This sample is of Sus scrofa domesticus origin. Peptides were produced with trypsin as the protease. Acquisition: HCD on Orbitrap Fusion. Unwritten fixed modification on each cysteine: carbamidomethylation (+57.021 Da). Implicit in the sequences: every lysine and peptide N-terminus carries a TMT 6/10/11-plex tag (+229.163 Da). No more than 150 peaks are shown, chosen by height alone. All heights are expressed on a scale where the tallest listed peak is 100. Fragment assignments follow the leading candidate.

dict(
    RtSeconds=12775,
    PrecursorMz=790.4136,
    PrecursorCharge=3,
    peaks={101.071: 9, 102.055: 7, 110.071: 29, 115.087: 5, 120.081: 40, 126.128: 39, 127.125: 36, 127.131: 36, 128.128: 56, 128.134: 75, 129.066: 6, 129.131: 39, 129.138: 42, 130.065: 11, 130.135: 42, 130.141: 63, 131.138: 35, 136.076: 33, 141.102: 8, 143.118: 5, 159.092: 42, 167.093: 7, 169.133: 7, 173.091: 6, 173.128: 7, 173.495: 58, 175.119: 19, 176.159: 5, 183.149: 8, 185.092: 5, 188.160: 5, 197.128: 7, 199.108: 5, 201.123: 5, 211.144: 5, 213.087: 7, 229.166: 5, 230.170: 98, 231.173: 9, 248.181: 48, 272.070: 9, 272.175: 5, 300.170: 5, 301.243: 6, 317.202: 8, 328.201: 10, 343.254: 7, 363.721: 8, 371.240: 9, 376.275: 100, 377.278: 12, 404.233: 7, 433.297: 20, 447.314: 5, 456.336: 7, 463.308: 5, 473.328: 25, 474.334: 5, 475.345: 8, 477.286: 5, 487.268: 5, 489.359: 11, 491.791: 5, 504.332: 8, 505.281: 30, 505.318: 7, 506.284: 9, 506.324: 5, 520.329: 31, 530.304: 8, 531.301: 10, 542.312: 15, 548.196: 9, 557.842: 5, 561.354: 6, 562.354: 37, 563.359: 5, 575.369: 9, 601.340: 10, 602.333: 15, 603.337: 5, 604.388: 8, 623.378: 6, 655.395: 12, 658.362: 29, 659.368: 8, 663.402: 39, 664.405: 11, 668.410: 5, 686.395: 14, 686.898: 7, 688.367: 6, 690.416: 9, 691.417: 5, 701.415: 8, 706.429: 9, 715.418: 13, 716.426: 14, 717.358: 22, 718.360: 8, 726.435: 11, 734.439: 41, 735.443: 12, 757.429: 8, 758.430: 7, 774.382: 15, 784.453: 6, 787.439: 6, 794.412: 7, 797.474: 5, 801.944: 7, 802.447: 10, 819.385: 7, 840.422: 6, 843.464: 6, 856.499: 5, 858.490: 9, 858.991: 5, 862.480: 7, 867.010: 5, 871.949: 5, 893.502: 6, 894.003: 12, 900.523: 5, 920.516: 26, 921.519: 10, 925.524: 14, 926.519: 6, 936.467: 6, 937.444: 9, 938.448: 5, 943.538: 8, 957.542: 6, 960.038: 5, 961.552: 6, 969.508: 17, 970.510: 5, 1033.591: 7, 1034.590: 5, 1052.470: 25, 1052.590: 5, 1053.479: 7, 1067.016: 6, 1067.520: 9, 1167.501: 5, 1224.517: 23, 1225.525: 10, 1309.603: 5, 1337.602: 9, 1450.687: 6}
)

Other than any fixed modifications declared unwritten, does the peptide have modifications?
Affirmative: deamidation on N5.

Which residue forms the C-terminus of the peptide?
Lysine, i.e. K.

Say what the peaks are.
376.275 [y(1)+]; 562.354 [y(2)+]; 663.402 [y(3)+]; 734.439 [y(4)+]; 920.516 [y(5)+]; 317.202 [b(1)+]; 404.233 [b(2)+]; 505.281 [b(3)+]; 602.333 [b(4)+]; 717.358 [b(5)+]; 774.382 [b(6)+]; 937.444 [b(7)+]; 1052.470 [b(8)+]; 716.426 [y(4)-H2O+]; 487.268 [b(3)-H2O+]; 477.286 [a(3)+]; 548.196 [int. PN[Deamidated]GYD]; 136.076 [Imm-Y]; 159.092 [Imm-W]; 230.170 [cleaved tag]; 126.128 [reporter]; 127.125 [reporter]; 127.131 [reporter]; 128.128 [reporter]; 128.134 [reporter]; 129.131 [reporter]; 129.138 [reporter]; 130.135 [reporter]; 130.141 [reporter]; 131.138 [reporter]; 231.173 [cleaved tag isotope]; 377.278 [y(1)+ isotope]; 506.284 [b(3)+ isotope]; 563.359 [y(2)+ isotope]; 603.337 [b(4)+ isotope]; 664.405 [y(3)+ isotope]; 718.360 [b(5)+ isotope]; 735.443 [y(4)+ isotope]; 921.519 [y(5)+ isotope]; 938.448 [b(7)+ isotope]; 1053.479 [b(8)+ isotope]

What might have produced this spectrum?
1. SSTPN[Deamidated]GYDNGIIWATWK: 90%

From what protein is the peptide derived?
Fibrinogen gamma chain (FGG, A0A8D1JIK3), residues 384 to 400.

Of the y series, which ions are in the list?
y1, y2, y3, y4 and y5.